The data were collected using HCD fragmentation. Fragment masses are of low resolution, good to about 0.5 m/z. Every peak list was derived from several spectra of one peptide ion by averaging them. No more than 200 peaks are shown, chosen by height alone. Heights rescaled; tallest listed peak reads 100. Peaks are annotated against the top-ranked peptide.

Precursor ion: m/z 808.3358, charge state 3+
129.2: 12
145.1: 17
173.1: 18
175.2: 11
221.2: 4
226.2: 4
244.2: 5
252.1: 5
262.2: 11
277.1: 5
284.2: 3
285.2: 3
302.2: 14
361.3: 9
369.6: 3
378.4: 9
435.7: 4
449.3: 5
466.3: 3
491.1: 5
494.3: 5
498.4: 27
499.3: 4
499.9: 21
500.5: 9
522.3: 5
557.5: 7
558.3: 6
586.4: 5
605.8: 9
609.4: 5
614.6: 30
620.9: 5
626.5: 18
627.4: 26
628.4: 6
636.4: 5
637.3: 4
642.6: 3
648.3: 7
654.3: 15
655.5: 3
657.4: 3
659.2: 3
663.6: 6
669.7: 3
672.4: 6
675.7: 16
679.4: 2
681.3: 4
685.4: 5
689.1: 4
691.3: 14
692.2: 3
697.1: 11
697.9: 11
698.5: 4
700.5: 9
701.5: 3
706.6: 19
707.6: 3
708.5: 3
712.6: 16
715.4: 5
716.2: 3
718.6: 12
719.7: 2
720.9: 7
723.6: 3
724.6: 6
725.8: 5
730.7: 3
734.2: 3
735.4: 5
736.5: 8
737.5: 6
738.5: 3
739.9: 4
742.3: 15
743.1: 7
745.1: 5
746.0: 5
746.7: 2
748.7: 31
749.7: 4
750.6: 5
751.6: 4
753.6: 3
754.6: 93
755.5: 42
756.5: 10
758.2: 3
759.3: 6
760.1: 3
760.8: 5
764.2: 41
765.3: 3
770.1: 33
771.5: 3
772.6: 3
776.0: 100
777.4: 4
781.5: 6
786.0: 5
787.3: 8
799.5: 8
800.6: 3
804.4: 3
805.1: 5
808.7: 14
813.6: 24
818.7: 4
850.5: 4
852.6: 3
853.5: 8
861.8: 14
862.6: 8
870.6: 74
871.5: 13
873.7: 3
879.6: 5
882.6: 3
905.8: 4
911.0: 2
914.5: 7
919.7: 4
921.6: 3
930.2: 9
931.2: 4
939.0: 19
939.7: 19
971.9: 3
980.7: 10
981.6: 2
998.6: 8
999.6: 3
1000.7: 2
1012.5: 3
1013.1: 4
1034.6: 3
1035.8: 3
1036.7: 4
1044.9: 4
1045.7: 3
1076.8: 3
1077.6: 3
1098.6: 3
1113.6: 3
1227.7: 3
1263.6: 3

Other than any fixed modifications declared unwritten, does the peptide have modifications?
Yes. What should be reported: oxidation on M4 and phosphorylation on S9.

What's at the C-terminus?
R, that is, arginine.

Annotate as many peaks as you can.
175.2	y1
262.2	y2
361.3	y3
498.4	y4
627.4	y5
378.4	y6 2+
870.6	y7
998.6	y8
499.9	y8 2+
1113.6	y9
1227.7	y10
614.6	y10 2+
173.1	b2
302.2	b3
449.3	b4
586.4	b5
799.5	b7
244.2	y2-H2O
609.4	y5-H2O
852.6	y7-H2O
980.7	y8-H2O
706.6	y12-H3PO4 2+
764.2	y13-H3PO4 2+
939.0	y16-H3PO4 2+
284.2	b3-H2O
786.0	b14-H3PO4 2+
145.1	a2
853.5	y7-NH3 or y14-H2O 2+
776.0	parent-H3PO4 3+
499.3	y4 iso1
628.4	y5 iso1
800.6	b7 iso1
871.5	y7 iso1
999.6	y8 iso1

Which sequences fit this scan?
TAEM(ox)HNVDS(ph)DNDKDKEHVSR, secure